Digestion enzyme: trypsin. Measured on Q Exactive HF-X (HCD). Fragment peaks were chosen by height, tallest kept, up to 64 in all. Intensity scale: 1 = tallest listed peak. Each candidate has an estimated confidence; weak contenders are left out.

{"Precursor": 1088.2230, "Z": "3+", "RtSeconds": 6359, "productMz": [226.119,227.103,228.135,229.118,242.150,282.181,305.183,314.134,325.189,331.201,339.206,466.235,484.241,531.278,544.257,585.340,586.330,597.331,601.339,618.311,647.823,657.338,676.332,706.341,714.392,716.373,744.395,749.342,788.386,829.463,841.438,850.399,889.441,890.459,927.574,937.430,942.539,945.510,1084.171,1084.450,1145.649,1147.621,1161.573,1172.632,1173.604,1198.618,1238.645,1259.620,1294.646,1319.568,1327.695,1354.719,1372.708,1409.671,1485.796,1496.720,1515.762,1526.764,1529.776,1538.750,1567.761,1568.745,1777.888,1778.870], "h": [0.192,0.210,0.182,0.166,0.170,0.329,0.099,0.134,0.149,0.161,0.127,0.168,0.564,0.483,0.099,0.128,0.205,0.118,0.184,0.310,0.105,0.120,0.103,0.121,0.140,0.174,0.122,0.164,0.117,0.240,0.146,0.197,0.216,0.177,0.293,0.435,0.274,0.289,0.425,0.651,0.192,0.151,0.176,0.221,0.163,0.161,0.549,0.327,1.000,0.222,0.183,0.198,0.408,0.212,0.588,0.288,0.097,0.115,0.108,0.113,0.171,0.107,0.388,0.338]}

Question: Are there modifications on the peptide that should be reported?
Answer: None to report.

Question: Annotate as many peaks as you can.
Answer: 305.183 is y3, 531.278 is y5, 618.311 is y6, 749.342 is y7, 850.399 is y8, 937.430 is y9, 1294.646 is y12, 647.823 is y12(2+), 1409.671 is y13, 1496.720 is y14, 1567.761 is y15, 1777.888 is y17, 889.441 is y17(2+), 716.373 is b6, 829.463 is b7, 942.539 is b8, 1259.620 is b11, 1372.708 is b12, 1485.796 is b13, 226.119 is b2-H2O, 227.103 is b2-NH3, 339.206 is b3-H2O, 1354.719 is b12-H2O, 1198.618 is b22-NH3(2+), 229.118 is internal DL, 282.181 is internal PLA, 314.134 is internal SPE, 484.241 is internal PLASD

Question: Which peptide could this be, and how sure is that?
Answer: KDLDLMLLDDSLLPLASDPLFSTMSPEASK
Estimated probability: 0.99
Alternatives: none close

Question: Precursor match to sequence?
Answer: The theoretical m/z is 1088.2206, which gives an error of +2.2 ppm.